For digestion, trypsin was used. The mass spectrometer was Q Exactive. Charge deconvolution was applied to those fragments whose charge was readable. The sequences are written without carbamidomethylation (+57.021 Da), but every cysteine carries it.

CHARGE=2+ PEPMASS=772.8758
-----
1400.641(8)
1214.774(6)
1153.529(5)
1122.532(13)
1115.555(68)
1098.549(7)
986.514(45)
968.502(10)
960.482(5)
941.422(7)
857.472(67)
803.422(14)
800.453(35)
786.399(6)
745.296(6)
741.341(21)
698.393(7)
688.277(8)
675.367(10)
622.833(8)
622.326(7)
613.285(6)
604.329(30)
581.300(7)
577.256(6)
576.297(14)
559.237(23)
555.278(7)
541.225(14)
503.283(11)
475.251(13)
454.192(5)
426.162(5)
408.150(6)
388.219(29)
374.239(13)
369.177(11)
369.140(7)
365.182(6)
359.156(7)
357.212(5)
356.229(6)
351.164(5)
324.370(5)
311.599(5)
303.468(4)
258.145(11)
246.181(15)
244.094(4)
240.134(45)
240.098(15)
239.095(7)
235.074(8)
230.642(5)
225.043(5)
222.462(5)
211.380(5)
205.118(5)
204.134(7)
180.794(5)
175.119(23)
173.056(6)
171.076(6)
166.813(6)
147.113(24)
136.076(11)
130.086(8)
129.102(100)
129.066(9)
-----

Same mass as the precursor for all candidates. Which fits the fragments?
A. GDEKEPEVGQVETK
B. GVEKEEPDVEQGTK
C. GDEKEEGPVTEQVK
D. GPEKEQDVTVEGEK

Best fit: C

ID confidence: confident, 99%
Peak assignments: 147.113: y1 | 246.181: y2 | 374.239: y3 | 503.283: y4 | 604.329: y5 | 800.453: y7 | 857.472: y8 | 986.514: y9 | 1115.555: y10 | 622.326: y11 2+ | 173.056: b2 | 559.237: b5 | 688.277: b6 | 745.296: b7 | 941.422: b9 | 129.102: y1-H2O | 130.086: y1-NH3 | 356.229: y3-H2O | 357.212: y3-NH3 | 968.502: y9-H2O | 541.225: b5-H2O | 577.256: b11-H2O 2+ | 240.134: internal-EK-H2O | 258.145: internal-EK | 359.156: internal-TEQ | 555.278: internal-PVTEQ | 622.833: y11 2+ isotope